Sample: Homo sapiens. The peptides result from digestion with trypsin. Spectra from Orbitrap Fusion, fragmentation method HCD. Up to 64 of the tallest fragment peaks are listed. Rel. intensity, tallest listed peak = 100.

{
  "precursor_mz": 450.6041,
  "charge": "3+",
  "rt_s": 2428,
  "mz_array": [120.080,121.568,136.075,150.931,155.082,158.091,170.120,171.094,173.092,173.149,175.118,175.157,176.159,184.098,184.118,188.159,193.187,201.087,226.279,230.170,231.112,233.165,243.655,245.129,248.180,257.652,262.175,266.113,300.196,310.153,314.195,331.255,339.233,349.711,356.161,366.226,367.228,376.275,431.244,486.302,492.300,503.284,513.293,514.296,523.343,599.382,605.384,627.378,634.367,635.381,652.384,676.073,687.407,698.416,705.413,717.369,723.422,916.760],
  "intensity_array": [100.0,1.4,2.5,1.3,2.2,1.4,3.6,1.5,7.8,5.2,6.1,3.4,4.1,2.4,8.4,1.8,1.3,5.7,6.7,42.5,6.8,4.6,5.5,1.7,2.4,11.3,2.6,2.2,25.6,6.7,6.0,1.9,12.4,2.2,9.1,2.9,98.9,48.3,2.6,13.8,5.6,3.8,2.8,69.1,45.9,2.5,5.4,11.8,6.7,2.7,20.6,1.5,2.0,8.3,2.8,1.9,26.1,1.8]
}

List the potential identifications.
[TMT6plex]-HFIAEFK[TMT6plex] [almost certain, 98%]

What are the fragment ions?
y1 376.275, y2 523.343, y2^2 262.175, y3 652.384, y4 723.422, b1 367.228, b1^2 184.118, b2 514.296, b2^2 257.652, b3 627.378, b3^2 314.195, b4 698.416, b4^2 349.711, y4-18 705.413, a1 339.233, a2 486.302, a3 599.382, internal AE-28 173.092, internal AE 201.087, imm F 120.080, whole tag 230.170

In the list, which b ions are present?
b1, b2, b3 and b4.